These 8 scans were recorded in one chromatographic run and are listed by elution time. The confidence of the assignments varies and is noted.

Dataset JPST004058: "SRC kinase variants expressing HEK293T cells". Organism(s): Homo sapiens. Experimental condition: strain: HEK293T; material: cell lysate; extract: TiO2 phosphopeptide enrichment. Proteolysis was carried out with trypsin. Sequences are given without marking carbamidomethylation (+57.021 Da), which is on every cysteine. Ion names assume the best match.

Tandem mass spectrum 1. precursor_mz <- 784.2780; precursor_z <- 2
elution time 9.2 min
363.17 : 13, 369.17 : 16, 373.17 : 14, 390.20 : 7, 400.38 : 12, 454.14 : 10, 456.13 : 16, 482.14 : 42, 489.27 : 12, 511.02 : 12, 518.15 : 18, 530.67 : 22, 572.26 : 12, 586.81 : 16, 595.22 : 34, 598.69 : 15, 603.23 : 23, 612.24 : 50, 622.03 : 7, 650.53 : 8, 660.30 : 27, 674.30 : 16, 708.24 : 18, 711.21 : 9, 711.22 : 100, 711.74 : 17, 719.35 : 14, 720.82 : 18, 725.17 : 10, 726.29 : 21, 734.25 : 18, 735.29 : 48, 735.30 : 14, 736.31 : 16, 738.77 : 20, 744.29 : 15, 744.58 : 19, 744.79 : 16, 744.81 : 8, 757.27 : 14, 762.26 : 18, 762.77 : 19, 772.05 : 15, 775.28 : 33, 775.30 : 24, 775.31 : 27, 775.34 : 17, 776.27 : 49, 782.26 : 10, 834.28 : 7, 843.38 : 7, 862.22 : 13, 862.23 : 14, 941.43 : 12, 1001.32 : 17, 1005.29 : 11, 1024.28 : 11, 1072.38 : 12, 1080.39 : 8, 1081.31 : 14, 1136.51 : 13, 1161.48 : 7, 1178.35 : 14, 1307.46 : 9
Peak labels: y3 at 390.20, y4 at 489.27, y7 at 843.38, y9²⁺ at 612.24, b3 at 482.14, b4 at 725.17, b5 at 862.23, b8 at 1178.35, b10²⁺ at 711.22, y3-NH3 at 373.17, y9-H2O²⁺ at 603.23, a3 at 454.14, precursor-H3PO4²⁺ at 735.29, precursor-H2O²⁺ at 775.28, internal-HY[Phospho]H at 518.15
Best match: TY[Phospho]HY[Phospho]HCGVQDK, 98%

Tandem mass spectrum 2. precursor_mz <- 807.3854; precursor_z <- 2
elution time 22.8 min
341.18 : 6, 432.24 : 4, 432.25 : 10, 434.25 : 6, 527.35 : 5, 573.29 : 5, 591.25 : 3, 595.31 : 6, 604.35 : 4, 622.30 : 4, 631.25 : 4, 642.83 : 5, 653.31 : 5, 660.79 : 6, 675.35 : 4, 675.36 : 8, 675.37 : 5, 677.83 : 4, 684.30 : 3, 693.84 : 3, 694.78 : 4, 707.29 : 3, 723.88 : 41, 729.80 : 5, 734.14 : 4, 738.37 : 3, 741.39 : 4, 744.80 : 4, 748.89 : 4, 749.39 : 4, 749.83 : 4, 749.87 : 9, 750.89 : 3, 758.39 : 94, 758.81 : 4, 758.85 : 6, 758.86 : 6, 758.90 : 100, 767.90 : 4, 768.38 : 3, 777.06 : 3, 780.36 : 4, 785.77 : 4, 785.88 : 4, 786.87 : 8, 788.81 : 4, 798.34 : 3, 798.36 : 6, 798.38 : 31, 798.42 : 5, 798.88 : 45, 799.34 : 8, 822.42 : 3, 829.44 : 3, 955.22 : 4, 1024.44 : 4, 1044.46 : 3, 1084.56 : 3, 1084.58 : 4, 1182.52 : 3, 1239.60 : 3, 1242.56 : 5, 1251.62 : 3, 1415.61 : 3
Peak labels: y4 at 432.25, y5 at 595.31, y12²⁺ at 675.36, y13²⁺ at 723.88, b10 at 1182.52, b8-H3PO4 at 822.42, b10-H3PO4 at 1084.56, precursor-H3PO4²⁺ at 758.39, precursor-H2O²⁺ at 798.38, precursor-NH3²⁺ at 798.88
Best match: S[Phospho]PESRPSVVYPSTK, 90%

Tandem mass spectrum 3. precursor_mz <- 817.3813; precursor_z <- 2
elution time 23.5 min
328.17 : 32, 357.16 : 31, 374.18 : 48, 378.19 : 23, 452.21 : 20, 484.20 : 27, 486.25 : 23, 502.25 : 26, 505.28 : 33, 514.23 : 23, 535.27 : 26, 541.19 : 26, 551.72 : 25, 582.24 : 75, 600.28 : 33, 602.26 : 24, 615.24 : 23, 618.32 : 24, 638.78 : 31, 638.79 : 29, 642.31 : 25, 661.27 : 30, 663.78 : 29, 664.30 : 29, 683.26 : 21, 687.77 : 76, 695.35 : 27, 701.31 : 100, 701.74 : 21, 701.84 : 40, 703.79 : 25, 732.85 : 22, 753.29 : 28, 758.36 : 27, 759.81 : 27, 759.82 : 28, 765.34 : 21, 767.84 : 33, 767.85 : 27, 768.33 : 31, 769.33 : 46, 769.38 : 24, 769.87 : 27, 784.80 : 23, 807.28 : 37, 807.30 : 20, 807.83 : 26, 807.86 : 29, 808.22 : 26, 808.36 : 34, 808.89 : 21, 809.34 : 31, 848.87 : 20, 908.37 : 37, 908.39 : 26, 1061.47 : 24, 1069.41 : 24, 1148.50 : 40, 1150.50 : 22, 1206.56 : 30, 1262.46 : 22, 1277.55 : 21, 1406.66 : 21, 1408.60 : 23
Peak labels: y5 at 618.32, y8 at 1061.47, y9 at 1148.50, y10 at 1277.55, y11²⁺ at 703.79, y12²⁺ at 767.84, b4 at 486.25, b6-H2O at 642.31, b11-H2O²⁺ at 664.30, precursor-H2O²⁺ at 808.36
Best match: VKEESSY[Phospho]ILESNR, 90%

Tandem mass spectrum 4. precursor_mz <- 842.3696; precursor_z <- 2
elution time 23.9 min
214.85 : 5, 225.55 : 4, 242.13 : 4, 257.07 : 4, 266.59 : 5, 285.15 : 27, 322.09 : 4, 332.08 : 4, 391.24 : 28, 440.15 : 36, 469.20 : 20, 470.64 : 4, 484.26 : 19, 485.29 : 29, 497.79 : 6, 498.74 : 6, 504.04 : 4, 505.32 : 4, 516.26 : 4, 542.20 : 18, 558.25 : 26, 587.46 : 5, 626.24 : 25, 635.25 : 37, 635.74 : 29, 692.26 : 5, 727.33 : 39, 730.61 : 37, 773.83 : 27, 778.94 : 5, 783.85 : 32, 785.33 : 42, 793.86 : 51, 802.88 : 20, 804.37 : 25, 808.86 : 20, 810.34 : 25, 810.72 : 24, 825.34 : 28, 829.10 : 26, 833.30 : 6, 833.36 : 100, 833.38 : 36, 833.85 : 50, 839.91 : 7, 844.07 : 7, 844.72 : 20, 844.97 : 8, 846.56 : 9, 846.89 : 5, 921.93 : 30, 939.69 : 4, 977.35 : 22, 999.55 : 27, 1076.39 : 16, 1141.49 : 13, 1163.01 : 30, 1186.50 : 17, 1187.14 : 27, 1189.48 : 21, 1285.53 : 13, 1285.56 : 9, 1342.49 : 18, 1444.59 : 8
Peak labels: y4 at 485.29, y9 at 1186.50, y10 at 1285.56, y12²⁺ at 773.83, precursor-H2O²⁺ at 833.36, precursor-NH3²⁺ at 833.85
Best match: HFNVNTDY[Phospho]QNPVR, 90%

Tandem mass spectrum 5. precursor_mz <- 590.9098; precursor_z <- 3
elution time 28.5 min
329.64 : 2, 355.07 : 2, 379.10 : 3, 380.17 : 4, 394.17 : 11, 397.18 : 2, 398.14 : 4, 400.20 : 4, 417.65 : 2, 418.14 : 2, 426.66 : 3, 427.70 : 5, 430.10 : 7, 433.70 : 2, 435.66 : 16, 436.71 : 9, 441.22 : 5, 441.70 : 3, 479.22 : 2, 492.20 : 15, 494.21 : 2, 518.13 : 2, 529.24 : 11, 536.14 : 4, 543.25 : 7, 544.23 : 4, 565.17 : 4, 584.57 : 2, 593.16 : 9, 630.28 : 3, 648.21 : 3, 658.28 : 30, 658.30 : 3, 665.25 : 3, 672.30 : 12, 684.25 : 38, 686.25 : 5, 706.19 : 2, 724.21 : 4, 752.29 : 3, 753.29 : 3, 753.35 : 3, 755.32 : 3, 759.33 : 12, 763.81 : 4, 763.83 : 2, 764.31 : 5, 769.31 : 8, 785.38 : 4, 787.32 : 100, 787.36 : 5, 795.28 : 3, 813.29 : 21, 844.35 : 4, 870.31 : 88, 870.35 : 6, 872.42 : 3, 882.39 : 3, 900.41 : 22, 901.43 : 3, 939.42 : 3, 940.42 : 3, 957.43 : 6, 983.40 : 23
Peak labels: y3 at 441.22, y4 at 684.25, y5 at 813.29, y6 at 870.31, y6²⁺ at 435.66, y7 at 983.40, y7²⁺ at 492.20, y11²⁺ at 763.81, b3 at 400.20, b4 at 529.24, b5 at 658.28, b5²⁺ at 329.64, b6 at 787.32, b6²⁺ at 394.17, b7 at 900.41, b8 at 957.43, b8²⁺ at 479.22, b10²⁺ at 665.25, y5-H2O at 795.28, y5-H2O²⁺ at 398.14, y6-H2O²⁺ at 426.66, b6-H2O at 769.31, b7-H2O at 882.39, b7-H2O²⁺ at 441.70, b8-H2O at 939.42, a5 at 630.28, a6 at 759.33, a7 at 872.42, precursor-H2O³⁺ at 584.57, internal-GEY[Phospho] at 430.10, internal-QREE at 543.25, internal-REEE at 544.23, internal-GEY[Phospho]Y at 593.16, y11²⁺ iso1 at 764.31, b8-H2O iso1 at 940.42
Best match: DQREEELGEY[Phospho]YMK isolated at M+1, 90%

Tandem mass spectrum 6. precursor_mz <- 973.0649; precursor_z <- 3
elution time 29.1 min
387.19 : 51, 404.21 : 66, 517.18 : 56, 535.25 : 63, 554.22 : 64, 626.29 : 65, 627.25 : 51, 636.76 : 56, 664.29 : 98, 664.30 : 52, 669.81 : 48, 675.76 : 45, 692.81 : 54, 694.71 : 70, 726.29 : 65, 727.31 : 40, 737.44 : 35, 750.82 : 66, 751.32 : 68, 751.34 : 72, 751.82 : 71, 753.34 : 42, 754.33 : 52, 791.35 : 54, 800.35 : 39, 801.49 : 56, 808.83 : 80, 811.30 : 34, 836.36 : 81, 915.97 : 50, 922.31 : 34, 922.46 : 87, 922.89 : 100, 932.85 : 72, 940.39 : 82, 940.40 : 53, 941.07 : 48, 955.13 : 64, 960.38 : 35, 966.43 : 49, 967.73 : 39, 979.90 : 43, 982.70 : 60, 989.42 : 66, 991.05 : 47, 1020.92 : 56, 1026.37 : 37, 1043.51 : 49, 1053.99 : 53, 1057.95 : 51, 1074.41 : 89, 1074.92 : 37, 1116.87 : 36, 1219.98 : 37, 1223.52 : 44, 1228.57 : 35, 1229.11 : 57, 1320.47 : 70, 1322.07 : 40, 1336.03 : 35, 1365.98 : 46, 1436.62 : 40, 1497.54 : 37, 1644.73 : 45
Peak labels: y3 at 404.21, y4 at 535.25, y5 at 664.30, y6 at 751.34, y8 at 966.43, y16²⁺ at 922.89, y17²⁺ at 979.90, y23²⁺ at 1336.03, b12²⁺ at 692.81, y3-NH3 at 387.19, b11-H2O²⁺ at 627.25, b14-NH3²⁺ at 791.35, b19-H2O²⁺ at 1074.92, precursor-H3PO4³⁺ at 940.40
Best match: FVENGCHDNPTLDVAS[Phospho]DSQSEMQEK, 70% / FVENGCHDNPT[Phospho]LDVASDSQSEMQEK, 15%
The fragments leave the site open.

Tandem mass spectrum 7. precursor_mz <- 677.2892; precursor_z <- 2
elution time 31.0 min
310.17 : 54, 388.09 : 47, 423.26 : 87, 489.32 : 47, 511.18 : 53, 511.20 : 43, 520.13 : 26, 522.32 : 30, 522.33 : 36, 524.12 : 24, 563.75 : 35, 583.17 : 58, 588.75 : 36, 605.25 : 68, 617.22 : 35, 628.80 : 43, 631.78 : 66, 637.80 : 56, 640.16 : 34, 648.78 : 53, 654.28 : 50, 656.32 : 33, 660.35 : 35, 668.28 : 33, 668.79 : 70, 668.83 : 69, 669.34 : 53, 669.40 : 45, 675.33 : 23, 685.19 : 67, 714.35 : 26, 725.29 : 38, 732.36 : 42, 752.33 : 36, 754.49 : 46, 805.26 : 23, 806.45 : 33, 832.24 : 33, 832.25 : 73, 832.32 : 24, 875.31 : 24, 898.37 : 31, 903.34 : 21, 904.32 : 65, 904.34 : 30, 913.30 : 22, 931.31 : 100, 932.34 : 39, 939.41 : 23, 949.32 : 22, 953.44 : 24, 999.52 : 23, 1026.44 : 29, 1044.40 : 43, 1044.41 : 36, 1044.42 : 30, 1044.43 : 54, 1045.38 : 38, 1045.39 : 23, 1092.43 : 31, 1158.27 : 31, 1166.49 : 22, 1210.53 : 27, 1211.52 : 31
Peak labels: y2 at 310.17, y3 at 423.26, y4 at 522.33, y5 at 669.40, y6 at 806.45, y8²⁺ at 605.25, y9²⁺ at 648.78, b3 at 388.09, b5 at 685.19, b6 at 832.25, b7 at 931.31, b8 at 1044.40, b7-H2O at 913.30, precursor-H2O²⁺ at 668.28, precursor-NH3²⁺ at 668.79
Best match: GSY[Phospho]CHFVLYK, 99%

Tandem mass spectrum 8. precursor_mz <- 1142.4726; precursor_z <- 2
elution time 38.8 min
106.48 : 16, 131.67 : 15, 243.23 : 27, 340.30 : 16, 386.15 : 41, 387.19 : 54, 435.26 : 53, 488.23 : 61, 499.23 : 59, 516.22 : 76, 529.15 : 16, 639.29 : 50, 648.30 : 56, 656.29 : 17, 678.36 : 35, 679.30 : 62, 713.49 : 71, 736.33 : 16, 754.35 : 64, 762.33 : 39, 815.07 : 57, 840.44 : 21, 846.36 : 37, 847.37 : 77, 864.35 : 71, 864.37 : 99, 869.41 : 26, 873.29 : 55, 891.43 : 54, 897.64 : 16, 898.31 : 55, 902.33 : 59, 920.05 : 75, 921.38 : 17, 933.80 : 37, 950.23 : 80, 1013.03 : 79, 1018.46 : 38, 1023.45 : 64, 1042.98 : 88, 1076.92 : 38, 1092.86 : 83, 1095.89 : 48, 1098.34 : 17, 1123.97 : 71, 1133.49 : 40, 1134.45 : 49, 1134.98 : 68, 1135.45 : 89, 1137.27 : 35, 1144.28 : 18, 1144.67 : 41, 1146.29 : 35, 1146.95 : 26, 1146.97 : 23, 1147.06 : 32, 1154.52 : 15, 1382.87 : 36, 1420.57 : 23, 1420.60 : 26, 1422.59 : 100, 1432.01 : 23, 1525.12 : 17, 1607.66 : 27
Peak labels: y3 at 435.26, y5 at 678.36, y6 at 921.38, y11 at 1420.57, b5 at 516.22, b6 at 679.30, b7 at 736.33, b8 at 864.37, b10 at 1018.46, b11 at 1133.49, y8-NH3 at 1134.45, b8-H2O at 846.36
Best match: ESEGLYGQPGDETY[Phospho]QDIFR, 98%